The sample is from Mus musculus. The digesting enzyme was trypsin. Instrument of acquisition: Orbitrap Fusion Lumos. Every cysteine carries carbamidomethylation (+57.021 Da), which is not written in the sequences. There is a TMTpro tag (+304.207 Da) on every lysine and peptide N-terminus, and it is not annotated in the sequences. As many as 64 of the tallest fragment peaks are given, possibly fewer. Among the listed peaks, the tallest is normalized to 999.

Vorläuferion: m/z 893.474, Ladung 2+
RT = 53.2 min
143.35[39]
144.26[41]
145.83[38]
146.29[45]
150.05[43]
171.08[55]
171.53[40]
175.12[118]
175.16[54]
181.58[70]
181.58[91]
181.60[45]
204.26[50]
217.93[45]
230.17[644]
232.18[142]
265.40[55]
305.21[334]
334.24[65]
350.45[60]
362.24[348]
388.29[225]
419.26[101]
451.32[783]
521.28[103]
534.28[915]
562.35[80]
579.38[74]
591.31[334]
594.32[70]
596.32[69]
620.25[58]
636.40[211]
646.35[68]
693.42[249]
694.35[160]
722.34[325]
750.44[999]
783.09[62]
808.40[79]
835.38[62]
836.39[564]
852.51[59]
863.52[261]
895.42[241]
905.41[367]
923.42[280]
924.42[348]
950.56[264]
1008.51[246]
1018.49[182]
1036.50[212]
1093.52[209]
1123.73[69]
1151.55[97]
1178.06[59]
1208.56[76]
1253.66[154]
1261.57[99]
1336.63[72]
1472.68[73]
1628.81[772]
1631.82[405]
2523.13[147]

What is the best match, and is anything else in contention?
1. GGDGMNSIGGGQK (prob. 0.99)

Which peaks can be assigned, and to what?
750.44 -> y5, 534.28 -> b3, 451.32 -> y1, 836.39 -> b6, 905.41 -> b7-H2O, 362.24 -> b1, 305.21 -> intact tag, 591.31 -> b4, 722.34 -> b5, 923.42 -> b7, 950.56 -> y7, 863.52 -> y6, 693.42 -> y4, 1008.51 -> a8, 895.42 -> a7, 1036.50 -> b8, 636.40 -> y3, 1093.52 -> b9, 1018.49 -> b8-H2O, 694.35 -> a5, 419.26 -> b2, 562.35 -> y2-NH3, 808.40 -> a6, 579.38 -> y2, 334.24 -> a1

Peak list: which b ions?
b1, b2, b3, b4, b5, b6, b7, b8 and b9.

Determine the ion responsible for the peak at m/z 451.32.
Identity of m/z 451.32: y1 - the last residue (K), charge 1+.

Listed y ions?
y1, y2, y3, y4, y5, y6 and y7.